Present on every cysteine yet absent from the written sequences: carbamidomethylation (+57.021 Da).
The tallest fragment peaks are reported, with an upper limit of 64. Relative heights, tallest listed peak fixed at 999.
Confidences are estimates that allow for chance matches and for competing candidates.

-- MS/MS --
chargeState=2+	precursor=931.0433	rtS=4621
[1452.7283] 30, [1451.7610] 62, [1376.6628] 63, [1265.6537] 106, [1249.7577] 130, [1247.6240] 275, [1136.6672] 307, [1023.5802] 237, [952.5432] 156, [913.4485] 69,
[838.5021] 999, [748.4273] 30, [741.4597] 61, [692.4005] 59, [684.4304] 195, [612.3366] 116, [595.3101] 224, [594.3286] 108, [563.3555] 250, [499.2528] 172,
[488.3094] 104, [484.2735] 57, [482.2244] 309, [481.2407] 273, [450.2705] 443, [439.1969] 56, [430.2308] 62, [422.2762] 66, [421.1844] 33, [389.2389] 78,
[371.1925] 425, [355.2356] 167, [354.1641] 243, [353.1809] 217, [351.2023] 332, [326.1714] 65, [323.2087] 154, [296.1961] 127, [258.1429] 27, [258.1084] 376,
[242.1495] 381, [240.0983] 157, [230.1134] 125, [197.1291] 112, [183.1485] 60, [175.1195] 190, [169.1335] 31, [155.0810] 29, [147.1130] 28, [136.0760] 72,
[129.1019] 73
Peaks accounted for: y1 = 147.1130, y3 = 389.2389, y4 = 488.3094, y6 = 684.4304, y7 = 741.4597, y9 = 952.5432, y11 = 1136.6672, y12 = 1249.7577, b2 = 258.1084, b3 = 371.1925, b4 = 499.2528, b5 = 612.3366, b7 = 838.5021, b9 = 1023.5802, y1-H2O = 129.1019, y2-H2O = 258.1429, b2-H2O = 240.0983, b3-H2O = 353.1809, b3-NH3 = 354.1641, b4-H2O = 481.2407, b4-NH3 = 482.2244, b5-H2O = 594.3286, b5-NH3 = 595.3101, a2 = 230.1134, int(PG) = 155.0810, int(PV-CO) = 169.1335, int(PV) = 197.1291, int(IQ) = 242.1495, int(PVV) = 296.1961, int(PGPV) = 351.2023, int(IQL) = 355.2356, int(PGPVV) = 450.2705, int(EIQL) = 484.2735, int(PGPVVI) = 563.3555
Putative peptide: QEIQLILANPGPVVIEK (99%)
Calculated mass: 1860.0720 Da | Matched intensity: 83% | Cleavages seen: 13 of 16 | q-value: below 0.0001 | Observed mass: 1860.072 Da | Stretches of unproven order: Q1-E2, P12-V13, I15-E16

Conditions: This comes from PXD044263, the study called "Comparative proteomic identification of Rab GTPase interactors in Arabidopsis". In terms of species, the sample is from Arabidopsis thaliana. The sample: strain: Col-0; material: roots; treatment: naphthyl acetic acid; dose: 5 µM; time: 3 days after treatment (17 days growth); medium: 0.3x Murashige and Skoog, 1% sucrose, liquid; extract: anti-GFP co-immunoprecipitation of crosslinked microsomes. Enzymatic digestion was performed using trypsin. Instrument for these spectra: Q Exactive.